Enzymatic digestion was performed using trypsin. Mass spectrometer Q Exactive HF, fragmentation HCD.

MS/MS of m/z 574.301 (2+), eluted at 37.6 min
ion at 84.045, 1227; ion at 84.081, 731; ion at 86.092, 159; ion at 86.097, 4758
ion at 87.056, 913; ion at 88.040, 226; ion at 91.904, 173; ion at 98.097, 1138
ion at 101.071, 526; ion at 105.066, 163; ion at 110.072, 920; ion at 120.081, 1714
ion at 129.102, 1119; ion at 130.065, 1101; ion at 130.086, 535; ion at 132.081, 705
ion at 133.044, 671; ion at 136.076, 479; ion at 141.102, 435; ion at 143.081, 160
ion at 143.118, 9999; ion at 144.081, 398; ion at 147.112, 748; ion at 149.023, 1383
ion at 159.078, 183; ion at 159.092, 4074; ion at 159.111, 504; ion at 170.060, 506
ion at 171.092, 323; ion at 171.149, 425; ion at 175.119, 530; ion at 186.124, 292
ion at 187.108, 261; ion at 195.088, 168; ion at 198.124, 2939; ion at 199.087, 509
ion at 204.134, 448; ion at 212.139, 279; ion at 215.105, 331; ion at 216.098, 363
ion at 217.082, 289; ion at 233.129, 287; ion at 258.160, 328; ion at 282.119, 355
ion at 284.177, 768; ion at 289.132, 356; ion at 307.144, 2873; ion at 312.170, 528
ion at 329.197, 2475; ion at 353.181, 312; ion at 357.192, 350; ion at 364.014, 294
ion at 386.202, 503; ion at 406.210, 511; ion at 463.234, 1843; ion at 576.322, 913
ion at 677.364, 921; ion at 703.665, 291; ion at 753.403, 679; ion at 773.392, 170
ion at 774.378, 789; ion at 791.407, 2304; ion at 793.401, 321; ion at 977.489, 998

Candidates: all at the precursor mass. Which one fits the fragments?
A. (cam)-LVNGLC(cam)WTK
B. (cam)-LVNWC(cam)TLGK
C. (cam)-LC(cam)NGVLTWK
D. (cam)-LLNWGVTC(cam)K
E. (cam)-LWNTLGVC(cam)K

E ((cam)-LWNTLGVC(cam)K).

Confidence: 0.85
What each peak is: 147.112 is y(1) | 307.144 is y(2) | 406.210 is y(3) | 463.234 is y(4) | 576.322 is y(5) | 677.364 is y(6) | 791.407 is y(7) | 977.489 is y(8) | 357.192 is b(2) | 129.102 is y(1)-H2O | 130.086 is y(1)-NH3 | 289.132 is y(2)-H2O | 773.392 is y(7)-H2O | 774.378 is y(7)-NH3 | 143.118 is a(1) | 329.197 is a(2) | 216.098 is int. NT | 386.202 is int. NTLG | 84.081 is imm K-NH3 | 86.097 is imm L/I | 87.056 is imm N | 133.044 is imm C(cam) | 159.092 is imm W